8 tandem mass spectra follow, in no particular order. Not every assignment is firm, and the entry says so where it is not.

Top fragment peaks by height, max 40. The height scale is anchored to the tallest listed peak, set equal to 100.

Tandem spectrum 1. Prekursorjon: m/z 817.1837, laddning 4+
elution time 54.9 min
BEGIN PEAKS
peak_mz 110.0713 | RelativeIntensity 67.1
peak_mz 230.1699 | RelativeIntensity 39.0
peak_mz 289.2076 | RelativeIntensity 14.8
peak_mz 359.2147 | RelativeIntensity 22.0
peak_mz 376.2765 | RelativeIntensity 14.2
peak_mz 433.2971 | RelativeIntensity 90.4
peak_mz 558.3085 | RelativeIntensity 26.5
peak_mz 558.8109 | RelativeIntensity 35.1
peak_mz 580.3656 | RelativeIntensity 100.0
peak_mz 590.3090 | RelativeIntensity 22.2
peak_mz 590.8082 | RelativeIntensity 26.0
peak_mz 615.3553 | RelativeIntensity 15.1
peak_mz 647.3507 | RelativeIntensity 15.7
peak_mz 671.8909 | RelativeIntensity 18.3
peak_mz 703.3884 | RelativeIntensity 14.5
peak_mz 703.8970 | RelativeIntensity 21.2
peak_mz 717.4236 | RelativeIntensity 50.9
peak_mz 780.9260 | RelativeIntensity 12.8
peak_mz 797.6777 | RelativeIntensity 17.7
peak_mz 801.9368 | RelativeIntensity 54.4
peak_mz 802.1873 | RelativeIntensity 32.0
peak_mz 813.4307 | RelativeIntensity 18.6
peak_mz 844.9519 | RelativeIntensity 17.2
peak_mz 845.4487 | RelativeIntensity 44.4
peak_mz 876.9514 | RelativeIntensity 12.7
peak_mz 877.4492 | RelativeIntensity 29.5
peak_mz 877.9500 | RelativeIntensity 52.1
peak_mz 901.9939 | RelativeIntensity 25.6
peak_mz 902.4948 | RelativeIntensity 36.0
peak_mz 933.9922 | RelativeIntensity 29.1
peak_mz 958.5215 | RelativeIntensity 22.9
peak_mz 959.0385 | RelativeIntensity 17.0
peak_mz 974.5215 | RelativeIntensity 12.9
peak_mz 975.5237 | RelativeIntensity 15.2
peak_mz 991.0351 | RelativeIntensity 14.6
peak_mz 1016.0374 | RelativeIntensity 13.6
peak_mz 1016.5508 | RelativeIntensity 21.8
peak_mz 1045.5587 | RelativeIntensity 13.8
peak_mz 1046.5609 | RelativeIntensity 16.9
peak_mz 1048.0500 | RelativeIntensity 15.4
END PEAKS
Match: [+229.1629]-SM[+15.9949]GGK[+229.1629]EDLIW[+31.9898]ELLNQAQEHFGK[+229.1629] 0.40
Assigned peaks:
mz,ion
110.0713,imm(H)
230.1699,intact tag
289.2076,a1
359.2147,y4 2+
376.2765,y1
433.2971,y2
580.3656,y3
590.3090,b7 2+
590.8082,b7 2+ isotope
703.3884,b9 2+
717.4236,y4
813.4307,y12-NH3 2+
876.9514,b11 2+
974.5215,y6
975.5237,y6 isotope
1045.5587,y7
1046.5609,b6-H2O

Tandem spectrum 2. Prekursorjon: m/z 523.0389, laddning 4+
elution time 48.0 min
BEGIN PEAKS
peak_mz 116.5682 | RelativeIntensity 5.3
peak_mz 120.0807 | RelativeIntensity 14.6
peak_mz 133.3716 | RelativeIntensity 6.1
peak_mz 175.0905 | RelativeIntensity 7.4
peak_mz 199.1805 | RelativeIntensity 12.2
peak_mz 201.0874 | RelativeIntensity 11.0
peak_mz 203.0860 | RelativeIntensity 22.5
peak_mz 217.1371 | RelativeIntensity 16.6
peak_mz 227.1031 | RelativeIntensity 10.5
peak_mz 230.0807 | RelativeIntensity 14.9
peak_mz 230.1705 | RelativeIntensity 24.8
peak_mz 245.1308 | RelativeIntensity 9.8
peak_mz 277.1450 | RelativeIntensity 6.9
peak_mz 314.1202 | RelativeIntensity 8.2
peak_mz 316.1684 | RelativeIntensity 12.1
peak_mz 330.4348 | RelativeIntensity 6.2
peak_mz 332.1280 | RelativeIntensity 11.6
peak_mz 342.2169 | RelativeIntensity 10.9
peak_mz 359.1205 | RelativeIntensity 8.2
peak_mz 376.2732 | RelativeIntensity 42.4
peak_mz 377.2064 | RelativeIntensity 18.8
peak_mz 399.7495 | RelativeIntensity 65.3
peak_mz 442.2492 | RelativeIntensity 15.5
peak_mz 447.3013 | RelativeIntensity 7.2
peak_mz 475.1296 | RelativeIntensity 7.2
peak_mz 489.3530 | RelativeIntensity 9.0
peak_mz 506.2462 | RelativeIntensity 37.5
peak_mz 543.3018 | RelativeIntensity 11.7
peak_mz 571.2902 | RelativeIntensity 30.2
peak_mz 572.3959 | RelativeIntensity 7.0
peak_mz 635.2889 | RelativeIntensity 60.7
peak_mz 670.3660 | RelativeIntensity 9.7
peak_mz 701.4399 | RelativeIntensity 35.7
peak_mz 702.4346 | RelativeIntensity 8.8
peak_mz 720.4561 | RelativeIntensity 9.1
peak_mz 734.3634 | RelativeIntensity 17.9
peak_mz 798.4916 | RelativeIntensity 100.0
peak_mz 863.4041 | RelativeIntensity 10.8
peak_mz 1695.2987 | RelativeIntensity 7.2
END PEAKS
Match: [+229.1629]-M[+15.9949]EEVEAMLLPET[-18.0106]LK[+229.1629] 0.80 or [+229.1629]-M[+15.9949]EEVEAMLLPE[-18.0106]TLK[+229.1629] 0.10
These differ only in where the modification sits.
From protein: Alpha-1-antichymotrypsin (SERPINA3, P01011)
Residues: 284-297
Species: Homo sapiens
Assigned peaks for the first candidate:
mz,ion
175.0905,int. AM-CO
201.0874,int. EA
203.0860,int. AM
217.1371,int. ML-CO
227.1031,int. PE
230.1705,intact tag
245.1308,int. ML
316.1684,int. AML
332.1280,int. EAM
342.2169,y4-H2O 2+
376.2732,y1
377.2064,b1
399.7495,y5 2+
442.2492,b2-CH4SO
489.3530,y2
506.2462,b2
571.2902,b3-CH4SO
572.3959,y3
635.2889,b3
701.4399,y4
734.3634,b4
798.4916,y5
863.4041,b5

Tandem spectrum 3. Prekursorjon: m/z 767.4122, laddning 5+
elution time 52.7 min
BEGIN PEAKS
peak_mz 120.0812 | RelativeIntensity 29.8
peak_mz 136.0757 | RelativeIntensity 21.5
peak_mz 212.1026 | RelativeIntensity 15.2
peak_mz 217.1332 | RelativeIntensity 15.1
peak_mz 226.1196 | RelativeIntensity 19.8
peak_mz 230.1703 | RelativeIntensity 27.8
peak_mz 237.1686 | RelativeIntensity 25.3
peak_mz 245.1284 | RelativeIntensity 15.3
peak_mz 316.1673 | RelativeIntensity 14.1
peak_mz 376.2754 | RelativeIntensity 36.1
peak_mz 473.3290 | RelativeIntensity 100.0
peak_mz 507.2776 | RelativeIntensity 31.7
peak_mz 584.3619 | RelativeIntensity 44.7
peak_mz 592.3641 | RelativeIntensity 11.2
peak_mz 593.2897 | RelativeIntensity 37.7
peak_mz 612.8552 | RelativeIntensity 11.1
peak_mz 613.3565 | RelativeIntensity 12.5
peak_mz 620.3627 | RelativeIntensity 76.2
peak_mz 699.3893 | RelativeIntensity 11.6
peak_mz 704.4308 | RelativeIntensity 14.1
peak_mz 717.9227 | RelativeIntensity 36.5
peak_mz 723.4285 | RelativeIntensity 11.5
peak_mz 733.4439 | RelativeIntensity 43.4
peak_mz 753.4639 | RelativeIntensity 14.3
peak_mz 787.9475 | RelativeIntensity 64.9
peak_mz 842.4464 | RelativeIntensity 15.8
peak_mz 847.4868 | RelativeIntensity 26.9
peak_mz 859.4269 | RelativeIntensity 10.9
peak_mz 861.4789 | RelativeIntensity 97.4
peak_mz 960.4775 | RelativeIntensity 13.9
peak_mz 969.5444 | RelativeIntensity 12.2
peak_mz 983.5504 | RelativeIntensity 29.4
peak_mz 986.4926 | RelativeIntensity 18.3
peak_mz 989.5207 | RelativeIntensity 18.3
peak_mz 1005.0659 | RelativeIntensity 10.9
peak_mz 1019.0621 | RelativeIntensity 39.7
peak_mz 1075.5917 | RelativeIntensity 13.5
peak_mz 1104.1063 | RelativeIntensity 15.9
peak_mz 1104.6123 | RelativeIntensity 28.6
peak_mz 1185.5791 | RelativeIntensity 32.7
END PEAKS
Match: [+229.1629]-YNILPEK[+229.1629]EEFPFALGVQTLPQTC[+57.0215]DE[-18.0106]PK[+229.1629] 0.80 or [+229.1629]-YNILPEK[+229.1629]EEFPFALGVQTLPQTC[+57.0215]D[-18.0106]EPK[+229.1629] 0.10
These differ only in where the modification sits.
From protein: Alpha-2-macroglobulin (A2M, P01023)
Residues: 1330-1356
Species: Homo sapiens
Assigned peaks for the first candidate:
mz,ion
120.0812,imm(F)
136.0757,imm(Y)
217.1332,int. FP-CO
226.1196,int. PQ
230.1703,intact tag
237.1686,y2 2+
245.1284,int. FP
316.1673,int. PFA
376.2754,y1
473.3290,y2
507.2776,b2
584.3619,y3
592.3641,a3
593.2897,y8 2+
620.3627,b3
699.3893,y4
723.4285,b8 2+
733.4439,b4
787.9475,b9 2+
842.4464,y13 2+
859.4269,y5
861.4789,b10 2+
960.4775,y6
983.5504,b12 2+
989.5207,int. PEK[+229.1629]EEF
1019.0621,b13 2+
1075.5917,b14 2+
1104.1063,b15 2+
1104.6123,b15 2+ isotope
1185.5791,y8

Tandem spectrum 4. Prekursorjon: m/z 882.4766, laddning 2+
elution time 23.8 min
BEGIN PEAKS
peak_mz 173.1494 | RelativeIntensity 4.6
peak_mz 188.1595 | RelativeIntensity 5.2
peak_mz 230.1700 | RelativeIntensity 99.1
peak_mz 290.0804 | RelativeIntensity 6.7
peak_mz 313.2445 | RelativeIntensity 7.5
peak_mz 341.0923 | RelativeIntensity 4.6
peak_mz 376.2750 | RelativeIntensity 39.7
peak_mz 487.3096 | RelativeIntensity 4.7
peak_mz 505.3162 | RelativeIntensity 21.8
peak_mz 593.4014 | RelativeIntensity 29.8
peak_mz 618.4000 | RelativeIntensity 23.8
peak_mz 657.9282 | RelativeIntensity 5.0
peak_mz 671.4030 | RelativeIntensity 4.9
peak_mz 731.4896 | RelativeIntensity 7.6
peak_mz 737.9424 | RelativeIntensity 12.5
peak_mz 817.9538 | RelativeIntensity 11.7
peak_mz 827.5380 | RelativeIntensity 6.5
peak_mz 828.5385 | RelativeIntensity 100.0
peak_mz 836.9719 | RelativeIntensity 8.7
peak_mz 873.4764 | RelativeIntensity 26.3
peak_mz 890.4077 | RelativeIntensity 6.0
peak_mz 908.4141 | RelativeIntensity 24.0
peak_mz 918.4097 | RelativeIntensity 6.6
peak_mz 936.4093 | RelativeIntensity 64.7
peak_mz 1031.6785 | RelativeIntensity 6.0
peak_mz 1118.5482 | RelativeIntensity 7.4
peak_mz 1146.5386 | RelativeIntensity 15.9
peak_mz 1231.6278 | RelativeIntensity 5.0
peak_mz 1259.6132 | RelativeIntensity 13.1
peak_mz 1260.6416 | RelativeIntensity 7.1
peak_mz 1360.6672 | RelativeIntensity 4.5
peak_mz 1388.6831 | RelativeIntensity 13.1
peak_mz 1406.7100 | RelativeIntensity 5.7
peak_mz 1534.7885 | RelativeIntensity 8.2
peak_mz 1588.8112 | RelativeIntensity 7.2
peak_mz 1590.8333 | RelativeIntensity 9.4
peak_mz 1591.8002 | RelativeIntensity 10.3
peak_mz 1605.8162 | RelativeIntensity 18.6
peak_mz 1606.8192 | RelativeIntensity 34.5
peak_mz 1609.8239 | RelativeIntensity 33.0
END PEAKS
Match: EC[+57.0215]C[+57.0215]EK[+229.1629]PLLEK[+229.1629] 0.99
Mods: carbamidomethylation on C2, carbamidomethylation on C3, a TMT 6/10/11-plex tag on K5 and a TMT 6/10/11-plex tag on K10
Calculated mass: 1762.9363 Da
Error: +1.3 ppm
From protein: Albumin (ALB, P02768)
Residues: 301-310
Species: Homo sapiens
Assigned peaks:
mz,ion
230.1700,intact tag
290.0804,b2
376.2750,y1
487.3096,y2-H2O
505.3162,y2
593.4014,y6 2+
618.4000,y3
657.9282,y7 2+
731.4896,y4
737.9424,y8 2+
817.9538,y9 2+
828.5385,y5
873.4764,prec-H2O 2+
908.4141,a5
918.4097,b5-H2O
936.4093,b5
1118.5482,a7
1146.5386,b7
1259.6132,b8
1388.6831,b9

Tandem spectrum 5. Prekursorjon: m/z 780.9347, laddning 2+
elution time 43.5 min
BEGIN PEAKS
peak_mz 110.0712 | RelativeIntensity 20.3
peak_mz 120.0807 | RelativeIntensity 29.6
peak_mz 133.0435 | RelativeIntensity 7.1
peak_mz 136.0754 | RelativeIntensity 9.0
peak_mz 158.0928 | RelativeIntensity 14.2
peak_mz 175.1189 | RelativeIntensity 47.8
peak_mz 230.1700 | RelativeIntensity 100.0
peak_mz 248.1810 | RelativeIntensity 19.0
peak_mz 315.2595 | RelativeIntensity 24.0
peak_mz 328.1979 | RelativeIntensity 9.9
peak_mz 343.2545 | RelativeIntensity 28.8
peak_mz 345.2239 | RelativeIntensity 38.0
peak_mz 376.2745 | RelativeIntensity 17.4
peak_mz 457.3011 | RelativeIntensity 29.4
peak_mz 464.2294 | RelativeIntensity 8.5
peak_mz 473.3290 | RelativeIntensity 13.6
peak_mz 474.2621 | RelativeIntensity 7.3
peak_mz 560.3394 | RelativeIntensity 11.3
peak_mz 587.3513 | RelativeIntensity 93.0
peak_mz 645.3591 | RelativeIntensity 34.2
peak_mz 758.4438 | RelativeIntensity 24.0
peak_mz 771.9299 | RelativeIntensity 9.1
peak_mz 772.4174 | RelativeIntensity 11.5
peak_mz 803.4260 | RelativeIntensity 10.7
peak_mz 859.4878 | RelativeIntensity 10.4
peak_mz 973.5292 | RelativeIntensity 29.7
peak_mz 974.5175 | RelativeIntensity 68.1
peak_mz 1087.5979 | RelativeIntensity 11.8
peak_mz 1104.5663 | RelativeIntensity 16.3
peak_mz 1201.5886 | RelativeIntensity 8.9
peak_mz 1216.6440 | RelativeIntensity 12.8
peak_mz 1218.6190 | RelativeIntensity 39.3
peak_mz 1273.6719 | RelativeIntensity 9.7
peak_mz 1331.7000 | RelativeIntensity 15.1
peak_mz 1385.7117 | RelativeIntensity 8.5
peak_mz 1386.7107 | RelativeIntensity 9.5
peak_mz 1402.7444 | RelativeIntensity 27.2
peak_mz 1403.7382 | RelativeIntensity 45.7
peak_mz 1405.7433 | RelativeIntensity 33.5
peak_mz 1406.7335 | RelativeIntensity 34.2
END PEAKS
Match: [+229.1629]-LNMGITDLQ[+0.9840]GLR 0.99
Mods: a TMT 6/10/11-plex tag on the N-terminus and deamidation on Q9
Calculated mass: 1559.8544 Da
Error: +0.3 ppm
Assigned peaks:
mz,ion
158.0928,y1-NH3
175.1189,y1
230.1700,intact tag
315.2595,a1
328.1979,y3-NH3
343.2545,b1
345.2239,y3
457.3011,b2
474.2621,y4
560.3394,a3
587.3513,y5
645.3591,b4
758.4438,b5
771.9299,prec-H2O 2+
772.4174,prec-NH3 2+
803.4260,y7
859.4878,b6
973.5292,y9
974.5175,b7
1087.5979,b8
1104.5663,y10
1201.5886,y11-NH3
1216.6440,b9
1218.6190,y11
1273.6719,b10

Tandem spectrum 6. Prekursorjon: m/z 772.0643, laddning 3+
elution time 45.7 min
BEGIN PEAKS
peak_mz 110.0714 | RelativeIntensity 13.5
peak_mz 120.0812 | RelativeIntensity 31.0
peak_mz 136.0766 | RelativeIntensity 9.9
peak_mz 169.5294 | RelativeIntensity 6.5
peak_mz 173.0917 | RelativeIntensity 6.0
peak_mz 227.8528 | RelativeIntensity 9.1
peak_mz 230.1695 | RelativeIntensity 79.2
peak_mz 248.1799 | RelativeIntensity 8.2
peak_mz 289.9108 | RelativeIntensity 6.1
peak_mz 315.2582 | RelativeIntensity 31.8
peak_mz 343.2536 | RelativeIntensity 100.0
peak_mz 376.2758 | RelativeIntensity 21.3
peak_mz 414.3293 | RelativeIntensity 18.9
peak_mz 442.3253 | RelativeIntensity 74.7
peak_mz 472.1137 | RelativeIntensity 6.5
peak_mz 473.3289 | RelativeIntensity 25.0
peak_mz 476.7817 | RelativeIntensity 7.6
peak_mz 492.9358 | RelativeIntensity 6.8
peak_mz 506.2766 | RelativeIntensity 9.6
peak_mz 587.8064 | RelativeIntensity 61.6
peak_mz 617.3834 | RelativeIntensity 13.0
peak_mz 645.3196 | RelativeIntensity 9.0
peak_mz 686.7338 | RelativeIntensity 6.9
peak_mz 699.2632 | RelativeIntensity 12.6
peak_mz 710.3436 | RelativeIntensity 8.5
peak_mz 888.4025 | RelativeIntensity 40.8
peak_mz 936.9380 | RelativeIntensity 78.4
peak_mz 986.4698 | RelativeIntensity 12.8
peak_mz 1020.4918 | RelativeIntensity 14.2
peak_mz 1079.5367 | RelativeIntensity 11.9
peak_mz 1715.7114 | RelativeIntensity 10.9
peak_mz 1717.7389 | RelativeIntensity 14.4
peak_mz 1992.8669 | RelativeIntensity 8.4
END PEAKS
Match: no reliable match

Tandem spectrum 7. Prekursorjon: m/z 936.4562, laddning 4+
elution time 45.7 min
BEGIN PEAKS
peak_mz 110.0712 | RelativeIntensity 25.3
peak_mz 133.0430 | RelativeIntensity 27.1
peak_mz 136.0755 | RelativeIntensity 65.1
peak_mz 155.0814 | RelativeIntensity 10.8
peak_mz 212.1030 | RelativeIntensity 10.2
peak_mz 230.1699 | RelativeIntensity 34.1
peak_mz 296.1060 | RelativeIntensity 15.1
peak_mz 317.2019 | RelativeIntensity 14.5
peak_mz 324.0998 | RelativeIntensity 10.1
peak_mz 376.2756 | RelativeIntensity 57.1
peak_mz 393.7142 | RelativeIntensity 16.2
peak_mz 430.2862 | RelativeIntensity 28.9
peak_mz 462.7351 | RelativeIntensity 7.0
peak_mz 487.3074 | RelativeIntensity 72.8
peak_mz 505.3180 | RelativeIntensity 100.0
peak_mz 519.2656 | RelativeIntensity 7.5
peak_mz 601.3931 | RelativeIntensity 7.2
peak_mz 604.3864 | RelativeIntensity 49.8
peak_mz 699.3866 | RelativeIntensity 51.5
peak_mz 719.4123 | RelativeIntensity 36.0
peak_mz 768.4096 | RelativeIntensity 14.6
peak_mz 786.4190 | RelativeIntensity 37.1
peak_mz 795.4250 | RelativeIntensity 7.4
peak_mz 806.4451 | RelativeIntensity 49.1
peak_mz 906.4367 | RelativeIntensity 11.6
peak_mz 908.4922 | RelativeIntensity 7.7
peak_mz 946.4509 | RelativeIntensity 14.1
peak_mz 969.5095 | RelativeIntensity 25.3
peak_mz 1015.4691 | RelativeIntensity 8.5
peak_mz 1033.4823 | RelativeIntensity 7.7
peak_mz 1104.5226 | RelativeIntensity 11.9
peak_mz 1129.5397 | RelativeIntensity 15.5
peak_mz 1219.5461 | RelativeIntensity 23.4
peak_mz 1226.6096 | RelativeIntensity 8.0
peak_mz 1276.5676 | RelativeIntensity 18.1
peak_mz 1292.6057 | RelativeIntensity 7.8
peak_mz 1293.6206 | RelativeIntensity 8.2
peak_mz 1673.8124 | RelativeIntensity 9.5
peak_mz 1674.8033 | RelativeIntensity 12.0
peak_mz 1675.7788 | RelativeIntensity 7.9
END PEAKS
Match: [+229.1629]-SLGPN[+0.9840]SC[+57.0215]SAN[+0.9840]GPGLYLIHGPNLYC[+57.0215]YSDVEK[+229.1629] 0.99
Mods: a TMT 6/10/11-plex tag on the N-terminus, deamidation on N5, carbamidomethylation on C7, deamidation on N10, carbamidomethylation on C24 and a TMT 6/10/11-plex tag on K30
Calculated mass: 3741.8060 Da
Error: -2.8 ppm
From protein: Hemopexin (HPX, P02790)
Residues: 412-441
Species: Homo sapiens
Assigned peaks:
mz,ion
110.0712,imm(H)
133.0430,imm(C(cam))
136.0755,imm(Y)
155.0814,int. GP
212.1030,int. PN
230.1699,intact tag
296.1060,int. YC[+57.0215]-CO
317.2019,b1
324.0998,int. YC[+57.0215]
376.2756,y1
430.2862,b2
487.3074,b3
505.3180,y2
604.3864,y3
699.3866,b5
719.4123,y4
768.4096,b6-H2O
786.4190,b6
806.4451,y5
946.4509,b7
969.5095,y6
1033.4823,b8
1104.5226,b9
1129.5397,y7
1219.5461,b10
1276.5676,b11
1292.6057,y8
1673.8124,y12
1674.8033,y12 isotope

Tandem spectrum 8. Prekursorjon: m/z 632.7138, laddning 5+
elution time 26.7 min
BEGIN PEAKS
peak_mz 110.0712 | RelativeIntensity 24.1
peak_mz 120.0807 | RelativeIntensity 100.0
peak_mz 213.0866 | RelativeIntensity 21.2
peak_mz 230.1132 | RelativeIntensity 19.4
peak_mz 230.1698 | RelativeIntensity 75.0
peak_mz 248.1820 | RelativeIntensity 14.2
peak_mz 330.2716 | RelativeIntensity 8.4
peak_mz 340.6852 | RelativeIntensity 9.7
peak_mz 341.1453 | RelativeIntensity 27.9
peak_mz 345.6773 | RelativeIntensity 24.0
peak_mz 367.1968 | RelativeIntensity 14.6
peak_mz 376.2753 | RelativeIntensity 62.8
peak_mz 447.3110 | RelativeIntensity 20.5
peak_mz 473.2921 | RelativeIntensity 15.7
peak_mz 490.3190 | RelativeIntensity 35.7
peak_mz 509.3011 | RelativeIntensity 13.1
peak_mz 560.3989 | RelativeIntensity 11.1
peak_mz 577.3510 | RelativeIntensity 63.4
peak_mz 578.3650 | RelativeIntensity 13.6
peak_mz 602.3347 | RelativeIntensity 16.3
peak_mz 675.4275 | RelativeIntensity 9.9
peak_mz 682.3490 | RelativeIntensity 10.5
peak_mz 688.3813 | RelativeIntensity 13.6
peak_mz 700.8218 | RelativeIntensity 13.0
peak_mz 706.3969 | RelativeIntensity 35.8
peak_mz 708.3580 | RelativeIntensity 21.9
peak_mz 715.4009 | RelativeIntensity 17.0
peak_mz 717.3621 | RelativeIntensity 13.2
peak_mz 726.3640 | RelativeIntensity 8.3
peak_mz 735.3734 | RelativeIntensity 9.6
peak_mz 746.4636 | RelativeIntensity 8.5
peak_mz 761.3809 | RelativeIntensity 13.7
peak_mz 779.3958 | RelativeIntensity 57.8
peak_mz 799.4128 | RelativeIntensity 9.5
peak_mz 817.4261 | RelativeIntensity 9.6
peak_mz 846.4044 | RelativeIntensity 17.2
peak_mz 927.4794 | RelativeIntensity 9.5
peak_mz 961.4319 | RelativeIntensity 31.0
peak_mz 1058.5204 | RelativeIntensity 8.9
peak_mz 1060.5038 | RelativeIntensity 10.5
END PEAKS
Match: [+229.1629]-M[+15.9949]FT[-18.0106]TAPDQVDK[+229.1629]EDEDFQESNK[+229.1629] 0.15 or [+229.1629]-M[+15.9949]FTT[-18.0106]APDQVDK[+229.1629]EDEDFQESNK[+229.1629] 0.15
These differ only in where the modification sits.
Assigned peaks for the first candidate:
mz,ion
120.0807,imm(F)
213.0866,int. PD
230.1698,intact tag
341.1453,int. PDQ
376.2753,y1
473.2921,y2-NH3
490.3190,y2
577.3510,y3
602.3347,int. DK[+229.1629]E
688.3813,y4-H2O
706.3969,y4
708.3580,b4
715.4009,b5-CH4SO
717.3621,int. DK[+229.1629]ED
761.3809,b5-H2O
779.3958,b5
817.4261,y5-NH3
927.4794,b7-CH4SO

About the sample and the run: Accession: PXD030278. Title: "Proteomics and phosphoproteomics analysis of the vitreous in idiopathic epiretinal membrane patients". The material is from Homo sapiens. Vitreous lysed with protease and phosphatase inhibitors, acetone-precipitated, trypsin-digested, TMT-labelled, high-pH RP fractionated into 9 fractions, IMAC phosphopeptide enrichment; nanoLC-MS/MS on Orbitrap Exploris 480 with FAIMS, DDA HCD. The sample: material: vitreous humor. The protease used was trypsin. MS2 spectra: HCD, acquired on Orbitrap Exploris 480.